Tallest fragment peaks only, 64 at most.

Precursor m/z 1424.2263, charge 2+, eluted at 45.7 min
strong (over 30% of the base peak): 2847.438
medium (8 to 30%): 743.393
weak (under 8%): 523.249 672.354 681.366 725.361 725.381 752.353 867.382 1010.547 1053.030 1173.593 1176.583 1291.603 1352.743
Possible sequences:
1. TADLTGLAPAVVATAGFDPLVDQGEGYAK (prob. 0.90)
Chemical formula: C127H199N31O43 | Calculated monoisotopic mass: 2846.4338 Da | Precursor error: +1.5 ppm | Explained intensity: 98% | Taxon: Caulobacter vibrioides | Precursor neutral mass: 2846.438 Da | Order not fixed by the main ion series: T1-T5, G6-L7, P9-V11, V12-A15, G16-F17, P19-V21, Q23-K29
Peak identities: 752.353 = y7, 867.382 = y8, 1176.583 = y11, 1291.603 = y12, 1053.030 = y21(2+), 1173.593 = y24(2+), 672.354 = b7, 743.393 = b8, 1010.547 = b11, 1352.743 = b15, 725.381 = b8-18, 2847.438 = p

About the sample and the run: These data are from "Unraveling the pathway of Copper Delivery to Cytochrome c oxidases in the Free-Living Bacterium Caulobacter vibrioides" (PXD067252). Biological source: Caulobacter vibrioides NA1000. Proteins were proteolysed with trypsin. The mass spectrometer used for acquisition was timsTOF Pro.